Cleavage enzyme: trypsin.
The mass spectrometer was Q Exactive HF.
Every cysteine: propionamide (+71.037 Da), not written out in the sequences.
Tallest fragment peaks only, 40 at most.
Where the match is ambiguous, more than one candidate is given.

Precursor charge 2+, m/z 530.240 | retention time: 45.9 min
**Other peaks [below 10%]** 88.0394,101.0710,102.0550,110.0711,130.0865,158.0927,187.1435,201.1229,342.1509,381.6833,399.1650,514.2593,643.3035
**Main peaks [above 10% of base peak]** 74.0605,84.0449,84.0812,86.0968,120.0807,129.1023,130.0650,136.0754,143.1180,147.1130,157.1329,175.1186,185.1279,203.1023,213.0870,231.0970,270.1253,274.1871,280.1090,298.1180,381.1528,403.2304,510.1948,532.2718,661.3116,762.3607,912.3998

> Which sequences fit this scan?
(pyro)-QWTEEEVR (very strong, 99%)

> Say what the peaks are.
m/z 532.2718: y4
m/z 175.1186: y1
m/z 661.3116: y5
m/z 274.1871: y2
m/z 74.0605: T immonium
m/z 403.2304: y3
m/z 270.1253: a2
m/z 762.3607: y6
m/z 298.1180: b2
m/z 231.0970: internal TE
m/z 84.0449: a1
m/z 213.0870: internal TE-H2O
m/z 203.1023: internal TE-CO
m/z 381.1528: b3-H2O
m/z 280.1090: b2-H2O
m/z 510.1948: b4-H2O
m/z 102.0550: E immonium
m/z 399.1650: b3
m/z 643.3035: y5-H2O
m/z 101.0710: Q immonium
m/z 514.2593: y4-H2O
m/z 381.6833: y6++
m/z 158.0927: y1-NH3

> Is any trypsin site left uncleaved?
None were missed.